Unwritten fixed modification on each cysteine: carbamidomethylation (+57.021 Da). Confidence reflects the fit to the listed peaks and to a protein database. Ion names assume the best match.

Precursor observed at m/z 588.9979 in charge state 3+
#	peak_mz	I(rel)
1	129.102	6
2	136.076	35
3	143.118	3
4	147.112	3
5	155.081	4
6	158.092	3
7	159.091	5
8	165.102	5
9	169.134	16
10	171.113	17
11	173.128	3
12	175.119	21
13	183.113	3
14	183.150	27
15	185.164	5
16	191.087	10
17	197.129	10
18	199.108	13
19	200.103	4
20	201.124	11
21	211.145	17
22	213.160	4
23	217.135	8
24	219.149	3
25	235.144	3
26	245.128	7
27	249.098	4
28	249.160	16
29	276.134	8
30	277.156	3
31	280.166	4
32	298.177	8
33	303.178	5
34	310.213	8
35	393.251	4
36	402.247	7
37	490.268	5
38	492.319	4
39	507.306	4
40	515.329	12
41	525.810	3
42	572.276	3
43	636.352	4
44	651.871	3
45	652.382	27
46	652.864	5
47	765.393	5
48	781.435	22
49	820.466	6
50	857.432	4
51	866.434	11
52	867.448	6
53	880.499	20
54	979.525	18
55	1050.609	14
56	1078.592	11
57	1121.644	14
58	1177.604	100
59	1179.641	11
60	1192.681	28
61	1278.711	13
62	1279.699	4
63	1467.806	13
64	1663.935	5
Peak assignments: [(175.12, "y1+"), (303.18, "y2+"), (402.25, "y3+"), (515.33, "y4+"), (652.38, "y5+"), (781.44, "y6+"), (880.50, "y7+"), (1050.61, "y9+"), (525.81, "y9++"), (1121.64, "y10+"), (1192.68, "y11+"), (1467.81, "y13+"), (1663.94, "y15+"), (199.11, "b2+"), (298.18, "b3+"), (158.09, "y1-NH3+"), (651.87, "y12-H2O++"), (280.17, "b3-H2O+"), (171.11, "a2+"), (200.10, "int AAG")]
Candidate: TPVFQAAGLVEHLVQR (very strong)
Chemical formula: C80H129N23O22
Calculated mass: 1763.9683 Da
Bonds covered: 13 of 15
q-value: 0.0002
Protein: DUF1611 domain-containing protein (SRIMR7_33125, A0ABY3Z9L2)
Order taken from the database: F4-Q5, G8-L9

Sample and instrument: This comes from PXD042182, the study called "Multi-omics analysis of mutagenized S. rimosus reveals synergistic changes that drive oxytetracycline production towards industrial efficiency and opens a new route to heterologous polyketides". The biological material was derived from Streptomyces rimosus subsp. rimosus. Experimental condition: material: cells. The digesting enzyme was trypsin. Analysis was carried out on Q Exactive HF. Fragment m/z values are singly charged equivalents where a charge could be assigned, and as recorded otherwise.